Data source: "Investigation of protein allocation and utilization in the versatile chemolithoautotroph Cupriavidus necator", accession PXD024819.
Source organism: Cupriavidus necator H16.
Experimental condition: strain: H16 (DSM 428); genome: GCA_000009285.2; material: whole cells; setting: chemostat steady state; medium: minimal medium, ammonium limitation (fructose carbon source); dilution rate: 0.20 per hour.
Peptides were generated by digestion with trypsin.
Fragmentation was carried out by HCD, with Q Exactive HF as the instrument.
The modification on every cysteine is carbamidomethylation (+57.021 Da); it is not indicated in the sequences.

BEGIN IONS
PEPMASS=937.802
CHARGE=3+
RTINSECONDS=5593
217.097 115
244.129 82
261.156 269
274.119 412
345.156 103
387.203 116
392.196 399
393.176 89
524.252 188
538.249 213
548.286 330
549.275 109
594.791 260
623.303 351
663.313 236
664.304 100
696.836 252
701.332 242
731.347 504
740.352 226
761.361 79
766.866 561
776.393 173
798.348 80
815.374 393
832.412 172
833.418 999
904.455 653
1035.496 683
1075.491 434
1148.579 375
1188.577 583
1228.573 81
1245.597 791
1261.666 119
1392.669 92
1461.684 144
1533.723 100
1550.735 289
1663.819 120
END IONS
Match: PFDPLMNPYLGFSALLMAGLDGVMNK
Reliability: 0.70
Other candidates: other - 0.30
Fragment ions: 244.129 -> y2-NH3; 261.156 -> y2; 345.156 -> int(VMN); 392.196 -> y3; 548.286 -> y5; 663.313 -> y6; 701.332 -> b6; 776.393 -> y7; 798.348 -> b7-NH3; 815.374 -> b7; 833.418 -> y8; 904.455 -> y9; 1035.496 -> y10; 1075.491 -> b9; 1148.579 -> y11; 1188.577 -> b10; 1228.573 -> b11-NH3; 1245.597 -> b11; 1261.666 -> y12; 1392.669 -> b12; 1461.684 -> b13-H2O; 1550.735 -> b14; 1663.819 -> b15